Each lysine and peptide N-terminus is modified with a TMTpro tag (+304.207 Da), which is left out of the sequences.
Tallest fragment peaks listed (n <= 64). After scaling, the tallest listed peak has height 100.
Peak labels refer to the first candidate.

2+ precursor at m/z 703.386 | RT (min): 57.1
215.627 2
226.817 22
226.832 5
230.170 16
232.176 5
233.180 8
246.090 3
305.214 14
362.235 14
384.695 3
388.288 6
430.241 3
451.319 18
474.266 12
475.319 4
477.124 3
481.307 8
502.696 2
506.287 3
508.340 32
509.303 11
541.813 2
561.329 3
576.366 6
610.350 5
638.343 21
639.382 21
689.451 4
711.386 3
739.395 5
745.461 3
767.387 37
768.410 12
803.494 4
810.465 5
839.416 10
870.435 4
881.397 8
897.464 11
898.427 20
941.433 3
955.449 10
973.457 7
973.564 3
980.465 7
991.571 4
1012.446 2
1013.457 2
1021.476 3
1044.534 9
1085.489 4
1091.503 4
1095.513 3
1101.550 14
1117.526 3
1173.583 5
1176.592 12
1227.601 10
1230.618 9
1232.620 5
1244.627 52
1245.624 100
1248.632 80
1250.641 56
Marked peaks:
451.319 → y1 +K
508.340 → y2 +G
639.382 → y3 +M
897.464 → y5 +EE
1044.534 → y6 +F
362.235 → b1 +G
509.303 → b2 +F
638.343 → b3 +E
767.387 → b4 +E
898.427 → b5 +M
955.449 → b6 +G
481.307 → a2
610.350 → a3
739.395 → a4
870.435 → a5
305.214 → intact tag
Putative peptide: GFEEMGK - 0.99
PTMs: only the fixed ones
Elemental formula: C50[13C]14H102N10[15N]4O18S
Intensity explained: 30%
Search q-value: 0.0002
Source protein: nitrite reductase (cytochrome; ammonia-forming) (nrfA, Q6MJF3)
Residues: 170-176
Taxon: Bdellovibrio bacteriovorus
Residues whose order the peaks leave open: none
Likely interfering peptide: GITINTSHVEYDTPTR, 3+, precursor 703.37. Ions: y4 474.266, b2 475.319, b3 576.366, b4 689.451, b5 803.494, y7 881.397, y8 980.465, b7 991.571, y9 1117.526

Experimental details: Derived from Bdellovibrio bacteriovorus HD100. Recorded for this sample: strain: HD100 and K-12 MG1655; material: cell pellet; genotype: wild type; medium: Ca/HEPES buffer. Digestion was done with trypsin. Measurements were performed with Orbitrap Fusion Lumos as the instrument.